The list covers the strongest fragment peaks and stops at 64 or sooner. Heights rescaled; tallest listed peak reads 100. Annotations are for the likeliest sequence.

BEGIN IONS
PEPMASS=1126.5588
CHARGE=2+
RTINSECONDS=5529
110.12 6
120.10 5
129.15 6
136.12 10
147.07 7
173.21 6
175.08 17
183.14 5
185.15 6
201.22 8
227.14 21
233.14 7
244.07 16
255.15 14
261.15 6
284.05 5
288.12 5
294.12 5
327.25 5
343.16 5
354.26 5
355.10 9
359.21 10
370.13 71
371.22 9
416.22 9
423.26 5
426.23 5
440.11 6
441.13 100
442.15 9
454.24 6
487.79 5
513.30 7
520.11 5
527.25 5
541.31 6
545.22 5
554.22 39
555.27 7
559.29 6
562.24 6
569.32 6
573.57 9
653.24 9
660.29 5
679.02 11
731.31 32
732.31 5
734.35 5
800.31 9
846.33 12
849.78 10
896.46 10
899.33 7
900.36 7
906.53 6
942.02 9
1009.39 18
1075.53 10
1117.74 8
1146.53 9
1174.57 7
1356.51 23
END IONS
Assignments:
| m/z | ion |
|---|---|
| 175.08 | y1 +R |
| 288.12 | y2 +L |
| 416.22 | y3 +Q |
| 545.22 | y4 +E |
| 731.31 | y5 +W |
| 846.33 | y6 +D |
| 1009.39 | y7 +Y |
| 1146.53 | y8 +H |
| 1356.51 | y10 +PL |
| 679.02 | y10(2+) |
| 800.31 | y12(2+) +NE |
| 849.78 | y13(2+) +V |
| 906.53 | y14(2+) +I |
| 942.02 | y15(2+) +A |
| 255.15 | b2 +(+26)-DL |
| 370.13 | b3 +D |
| 441.13 | b4 +A |
| 554.22 | b5 +I |
| 653.24 | b6 +V |
| 896.46 | b8 +NE |
| 527.25 | y4-18 |
| 423.26 | b4-18 |
| 227.14 | a2 |
| 110.12 | imm. H |
| 136.12 | imm. Y |
| 371.22 | b3 M+1 |
| 442.15 | b4 M+1 |
| 555.27 | b5 M+1 |
| 732.31 | y5 M+1 |
Best candidate: (+26)-DLDAIVNEPLHYDWEQLR (confidence 90%)
Modified residues: an acetaldehyde adduct on the N-terminus
Calculated mass: 2251.0909 Da
Explained intensity: 68%
Measured neutral mass: 2251.103 Da
Stretches of unproven order: D1-L2, N7-E8, P9-L10

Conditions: Source species: Salmonella phage SPN3US. The sample: material: cells; medium: M9CA medium with glucose. Proteolysis was carried out with trypsin. The instrument was Orbitrap Fusion Lumos. Fragment masses are of low resolution, good to about 0.5 m/z.